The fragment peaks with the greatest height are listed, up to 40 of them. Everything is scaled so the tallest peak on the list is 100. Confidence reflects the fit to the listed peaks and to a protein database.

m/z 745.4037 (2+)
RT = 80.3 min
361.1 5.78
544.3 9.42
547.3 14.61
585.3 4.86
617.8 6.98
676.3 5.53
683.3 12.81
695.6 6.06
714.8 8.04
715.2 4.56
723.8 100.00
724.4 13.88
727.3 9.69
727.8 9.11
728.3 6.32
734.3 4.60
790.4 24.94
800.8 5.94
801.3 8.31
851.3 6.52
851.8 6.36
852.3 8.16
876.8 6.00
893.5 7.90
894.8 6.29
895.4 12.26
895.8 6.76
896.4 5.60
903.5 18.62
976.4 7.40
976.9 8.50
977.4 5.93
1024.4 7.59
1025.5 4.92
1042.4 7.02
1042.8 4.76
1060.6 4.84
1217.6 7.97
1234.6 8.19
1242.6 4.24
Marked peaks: 361.1 [y3 +LTK], 547.3 [y4 +W], 676.3 [y5 +E], 790.4 [y6 +N], 903.5 [y7 +I], 1060.6 [y8 +R[+0.9840]], 1234.6 [y10 +SS], 617.8 [y10++], 1242.6 [b11], 1217.6 [y10-NH3], 683.3 [b7-NH3]
Proposed peptides:
1. VGVSSR[+0.9840]INEWLTK	high
Modified residues: citrullination on R6 | Calculated monoisotopic mass: 1488.7936 Da | Mass error: -0.5 ppm | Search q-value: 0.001 | From protein: Caldesmon (CALD1, Q05682) | Protein's organism: Homo sapiens | Measured neutral mass: 1488.793 Da | Order not fixed by the main ion series: V1-V3, T12-K13

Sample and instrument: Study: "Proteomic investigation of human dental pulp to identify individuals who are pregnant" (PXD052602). Species sampled: Homo sapiens. Conditions of this sample: material: dental pulp. Proteolysis was carried out with trypsin. Data were collected with CID fragmentation on LTQ Orbitrap Elite. Fragments were measured at unit resolution, so match them within 0.5 m/z.